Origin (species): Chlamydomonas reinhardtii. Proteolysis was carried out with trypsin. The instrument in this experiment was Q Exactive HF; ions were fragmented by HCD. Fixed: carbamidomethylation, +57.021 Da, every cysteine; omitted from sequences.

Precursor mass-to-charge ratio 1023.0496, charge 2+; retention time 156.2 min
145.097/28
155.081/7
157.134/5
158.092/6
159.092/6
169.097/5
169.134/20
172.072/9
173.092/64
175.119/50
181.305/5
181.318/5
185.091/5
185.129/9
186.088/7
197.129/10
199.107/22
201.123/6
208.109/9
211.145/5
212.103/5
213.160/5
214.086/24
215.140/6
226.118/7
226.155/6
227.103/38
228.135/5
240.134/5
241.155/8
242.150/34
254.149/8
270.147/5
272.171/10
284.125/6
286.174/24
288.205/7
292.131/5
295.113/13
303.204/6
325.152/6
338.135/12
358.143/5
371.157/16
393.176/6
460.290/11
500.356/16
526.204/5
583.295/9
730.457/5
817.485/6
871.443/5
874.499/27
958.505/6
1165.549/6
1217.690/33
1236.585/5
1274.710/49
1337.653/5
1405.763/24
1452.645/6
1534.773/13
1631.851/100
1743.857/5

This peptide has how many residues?
19 amino acid residues.

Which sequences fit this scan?
TAIQPEMGPVFGSTELVIR (confidence 0.99)

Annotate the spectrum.
175.119 is y1 | 288.205 is y2 | 500.356 is y4 | 730.457 is y6 | 817.485 is y7 | 874.499 is y8 | 1217.690 is y11 | 1274.710 is y12 | 1405.763 is y13 | 1534.773 is y14 | 1631.851 is y15 | 173.092 is b2 | 286.174 is b3 | 158.092 is y1-NH3 | 871.443 is y16-H2O++ | 155.081 is b2-H2O | 145.097 is a2 | 157.134 is int AI-CO | 169.134 is int PV-CO | 185.129 is int AI | 197.129 is int PV | 199.107 is int PE-CO | 213.160 is int LV | 226.118 is int QP | 227.103 is int PE | 242.150 is int IQ | 254.149 is int GPV | 292.131 is int FGS | 358.143 is int PEM | 393.176 is int FGST

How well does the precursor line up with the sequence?
Against the calculated m/z of 1023.0404, the error is +9.0 ppm.